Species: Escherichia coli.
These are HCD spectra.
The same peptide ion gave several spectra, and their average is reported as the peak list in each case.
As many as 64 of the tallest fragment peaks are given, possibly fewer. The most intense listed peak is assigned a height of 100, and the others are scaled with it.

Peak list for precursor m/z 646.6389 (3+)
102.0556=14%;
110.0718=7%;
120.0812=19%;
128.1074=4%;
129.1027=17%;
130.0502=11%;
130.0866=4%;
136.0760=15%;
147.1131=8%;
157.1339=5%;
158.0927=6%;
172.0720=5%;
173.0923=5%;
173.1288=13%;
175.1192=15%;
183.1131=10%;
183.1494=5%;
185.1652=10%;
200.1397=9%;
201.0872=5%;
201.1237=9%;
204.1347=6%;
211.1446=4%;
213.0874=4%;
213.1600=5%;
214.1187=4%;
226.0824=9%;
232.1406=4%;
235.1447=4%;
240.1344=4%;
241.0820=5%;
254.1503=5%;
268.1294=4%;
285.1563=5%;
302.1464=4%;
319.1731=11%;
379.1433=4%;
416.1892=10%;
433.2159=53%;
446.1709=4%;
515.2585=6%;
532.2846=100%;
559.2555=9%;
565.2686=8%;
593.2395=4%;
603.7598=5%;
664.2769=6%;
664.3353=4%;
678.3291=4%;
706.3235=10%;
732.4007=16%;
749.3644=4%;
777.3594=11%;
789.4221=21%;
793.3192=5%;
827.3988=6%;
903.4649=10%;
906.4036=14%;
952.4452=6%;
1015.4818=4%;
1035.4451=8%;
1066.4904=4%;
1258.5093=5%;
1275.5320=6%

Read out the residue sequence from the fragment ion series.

The precursor ion (m/z 646.6389, charge 3+) has a neutral mass of 1936.895 Da.

For the y series, read from the C-terminus and start from water plus a proton (19.018):
y1 175.1192: +156.1014 = R
y2 232.1406: +57.0214 = G
y3 319.1731: +87.0325 = S
y4 433.2159: +114.0428 = N
y5 532.2846: +99.0687 = V
y7 732.4007: +200.1161 = a gap that could be L/I + S, or T + V
y8 789.4221: +57.0214 = G
y9 903.4649: +114.0428 = N
From the end of the y ladder to the whole peptide (MH+): 1034.44 = a stretch that the mass alone does not identify

b ladder from the N-terminus, baseline proton = 1.007:
b2 211.1446: +210.1373 = a gap that could be L/I + P
b? 559.2555: +348.1109 = a stretch that the mass alone does not identify
b? 706.3235: +147.0680 = F
b? 777.3594: +71.0359 = A
b? 906.4036: +129.0442 = E
b? 1035.4451: +129.0415 = E

That gives {210.1373}{348.1109}FAEENG{200.1161}VNSGR; these steps do not settle the rest.

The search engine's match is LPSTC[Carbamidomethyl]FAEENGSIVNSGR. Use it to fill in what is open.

LP accounts for the 210.1373 gap (calc. 210.137).
STC[Carbamidomethyl] accounts for the 348.1109 gap (calc. 348.110).
SI accounts for the 200.1161 gap (calc. 200.116).
The whole peptide comes to 1936.895 Da, against 1936.895 measured.

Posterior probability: 0.99
Marked peaks:
102.0556	imm. E
120.0812	imm. F
158.0927	y1-NH3
172.0720	int. NG
173.0923	int. AE-CO
173.1288	int. SI-CO
175.1192	y1
183.1131	int. SI-H2O
183.1494	a2
185.1652	int. IV-CO
201.0872	int. AE
201.1237	int. SI
211.1446	b2
213.1600	int. IV
214.1187	int. VN
232.1406	y2
302.1464	y3-NH3
319.1731	y3
379.1433	int. C[Carbamidomethyl]FA
416.1892	y4-NH3
433.2159	y4
446.1709	int. PSTC[Carbamidomethyl]
515.2585	y5-NH3
532.2846	y5
559.2555	b5
593.2395	int. PSTC[Carbamidomethyl]F
664.2769	int. PSTC[Carbamidomethyl]FA
678.3291	a6
706.3235	b6
732.4007	y7
749.3644	a7
777.3594	b7
789.4221	y8
903.4649	y9
906.4036	b8
1015.4818	y10-NH3
1035.4451	b9
1275.5320	b12-H2O